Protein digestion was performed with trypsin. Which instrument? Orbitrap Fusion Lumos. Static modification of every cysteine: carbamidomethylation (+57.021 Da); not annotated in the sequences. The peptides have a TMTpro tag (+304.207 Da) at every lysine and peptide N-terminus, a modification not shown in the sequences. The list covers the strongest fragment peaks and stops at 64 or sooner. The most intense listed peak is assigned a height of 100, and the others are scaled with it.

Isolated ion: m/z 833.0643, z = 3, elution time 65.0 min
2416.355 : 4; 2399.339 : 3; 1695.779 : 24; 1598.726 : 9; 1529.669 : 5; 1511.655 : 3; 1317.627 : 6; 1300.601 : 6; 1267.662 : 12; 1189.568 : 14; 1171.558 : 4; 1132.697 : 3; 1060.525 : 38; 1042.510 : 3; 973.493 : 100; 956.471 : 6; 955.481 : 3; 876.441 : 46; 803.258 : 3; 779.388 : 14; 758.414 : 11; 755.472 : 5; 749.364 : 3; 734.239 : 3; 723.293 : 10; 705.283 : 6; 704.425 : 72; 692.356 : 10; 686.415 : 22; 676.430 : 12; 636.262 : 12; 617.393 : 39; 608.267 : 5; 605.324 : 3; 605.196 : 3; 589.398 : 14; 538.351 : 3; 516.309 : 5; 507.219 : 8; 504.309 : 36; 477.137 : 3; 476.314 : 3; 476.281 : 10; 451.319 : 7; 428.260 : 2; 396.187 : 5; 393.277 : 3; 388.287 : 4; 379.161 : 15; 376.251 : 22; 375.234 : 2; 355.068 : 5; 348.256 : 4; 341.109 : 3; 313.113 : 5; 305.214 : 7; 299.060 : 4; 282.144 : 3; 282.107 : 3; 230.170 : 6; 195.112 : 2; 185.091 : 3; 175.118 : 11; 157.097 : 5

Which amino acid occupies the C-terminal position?
That is arginine (R).

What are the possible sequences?
1) AQLSPPS(ph)DQESPPSSETSIR (firm)

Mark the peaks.
SP-CO internal: 157.097
y1: 175.118
SP internal: 185.091
PP internal: 195.112
SPP internal: 282.144
tag ion: 305.214
a1: 348.256
y3: 375.234
b1: 376.251
y4: 476.281
a2: 476.314
PPS(ph)D internal: 477.137
b2: 504.309
a3: 589.398
PPS(ph)DQ internal: 605.196
y5: 605.324
b3: 617.393
a4: 676.430
b4-H2O: 686.415
y6: 692.356
b4: 704.425
PPS(ph)DQE internal: 734.239
y7: 779.388
y8: 876.441
y9-H2O: 955.481
y9-NH3: 956.471
y9: 973.493
y10-H2O: 1042.510
y10: 1060.525
y11-H2O: 1171.558
y11: 1189.568
y12-NH3: 1300.601
y12: 1317.627
y15-H3PO4: 1598.726
y16-H3PO4: 1695.779

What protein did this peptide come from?
Chloride channel protein 2 (Clcn2, Q9R0A1), residues 663 to 682.